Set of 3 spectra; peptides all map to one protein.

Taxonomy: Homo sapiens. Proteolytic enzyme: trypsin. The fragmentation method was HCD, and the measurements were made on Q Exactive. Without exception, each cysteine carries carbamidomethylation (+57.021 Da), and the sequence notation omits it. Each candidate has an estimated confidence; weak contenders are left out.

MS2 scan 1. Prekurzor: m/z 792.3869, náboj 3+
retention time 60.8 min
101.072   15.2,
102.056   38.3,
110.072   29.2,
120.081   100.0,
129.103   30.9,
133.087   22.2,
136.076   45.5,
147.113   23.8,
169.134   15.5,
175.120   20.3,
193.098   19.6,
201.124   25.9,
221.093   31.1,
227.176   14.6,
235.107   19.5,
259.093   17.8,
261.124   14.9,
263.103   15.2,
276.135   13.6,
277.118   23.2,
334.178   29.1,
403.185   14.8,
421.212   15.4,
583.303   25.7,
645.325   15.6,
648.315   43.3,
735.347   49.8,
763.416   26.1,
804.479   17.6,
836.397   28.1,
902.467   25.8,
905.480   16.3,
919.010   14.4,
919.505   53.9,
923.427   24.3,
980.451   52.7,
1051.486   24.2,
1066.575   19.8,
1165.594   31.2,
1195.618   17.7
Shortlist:
- GVLHLGNIDFEEAGSTSGGCNLK - 99%
Fragment assignments: {"imm(E)": 102.056, "imm(H)": 110.072, "imm(F)": 120.081, "a2": 129.103, "y1": 147.113, "internal DF-28": 235.107, "internal EE": 259.093, "internal DF": 263.103, "internal FE": 277.118, "y6": 648.315, "y7": 735.347, "b8": 804.479, "y8": 836.397, "b9-17": 902.467, "b9": 919.505, "y9": 923.427, "y10": 980.451, "y11": 1051.486, "b10": 1066.575, "b11": 1195.618}

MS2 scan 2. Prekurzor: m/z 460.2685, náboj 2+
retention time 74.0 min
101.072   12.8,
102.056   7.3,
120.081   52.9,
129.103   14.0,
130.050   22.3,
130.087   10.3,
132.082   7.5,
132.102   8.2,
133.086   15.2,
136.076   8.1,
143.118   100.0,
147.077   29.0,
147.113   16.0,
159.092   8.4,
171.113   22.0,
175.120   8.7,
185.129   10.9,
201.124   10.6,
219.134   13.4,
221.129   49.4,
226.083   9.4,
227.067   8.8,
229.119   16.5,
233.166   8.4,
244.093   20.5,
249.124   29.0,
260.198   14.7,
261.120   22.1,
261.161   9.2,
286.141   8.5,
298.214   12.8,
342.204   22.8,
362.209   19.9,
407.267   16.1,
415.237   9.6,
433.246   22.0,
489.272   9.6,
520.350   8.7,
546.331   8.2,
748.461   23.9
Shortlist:
- TFLALINQ - 99%
Fragment assignments: {"imm(Q)": 101.072, "imm(F)": 120.081, "y1-17": 130.050, "y1": 147.077, "a2": 221.129, "y2-17": 244.093, "b2": 249.124, "y2": 261.120, "internal LAL": 298.214, "b3": 362.209, "b4-18": 415.237, "b4": 433.246, "b5": 546.331}

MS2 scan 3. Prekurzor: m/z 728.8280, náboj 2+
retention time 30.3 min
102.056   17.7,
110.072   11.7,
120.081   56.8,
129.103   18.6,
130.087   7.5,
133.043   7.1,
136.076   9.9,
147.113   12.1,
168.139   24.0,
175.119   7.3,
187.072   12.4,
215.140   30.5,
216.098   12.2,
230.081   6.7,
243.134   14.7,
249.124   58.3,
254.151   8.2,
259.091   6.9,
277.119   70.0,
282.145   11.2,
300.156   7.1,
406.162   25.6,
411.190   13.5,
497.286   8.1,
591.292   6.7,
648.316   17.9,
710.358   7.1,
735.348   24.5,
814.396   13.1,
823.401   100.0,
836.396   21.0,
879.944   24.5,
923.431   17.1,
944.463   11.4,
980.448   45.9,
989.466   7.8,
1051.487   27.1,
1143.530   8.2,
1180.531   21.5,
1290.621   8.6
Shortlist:
- FEEAGSTSGGCNLK - 99%
Fragment assignments: {"imm(E)": 102.056, "imm(F)": 120.081, "y1-18": 129.103, "y1-17": 130.087, "imm(C(cam))": 133.043, "y1": 147.113, "internal AGS": 216.098, "a2": 249.124, "internal EE": 259.091, "b2": 277.119, "b3": 406.162, "y5": 591.292, "y6": 648.316, "y7": 735.348, "y8": 836.396, "y9": 923.431, "y10": 980.448, "y11": 1051.487, "y12": 1180.531}

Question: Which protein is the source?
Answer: Unconventional myosin-VI (MYO6, Q9UM54).

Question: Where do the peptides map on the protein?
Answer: TFLALINQ (40-47), GVLHLGNIDFEEAGSTSGGCNLK (343-365), FEEAGSTSGGCNLK (352-365).

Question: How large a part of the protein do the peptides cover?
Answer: They cover 2% of the protein, 31 of its 1294 residues.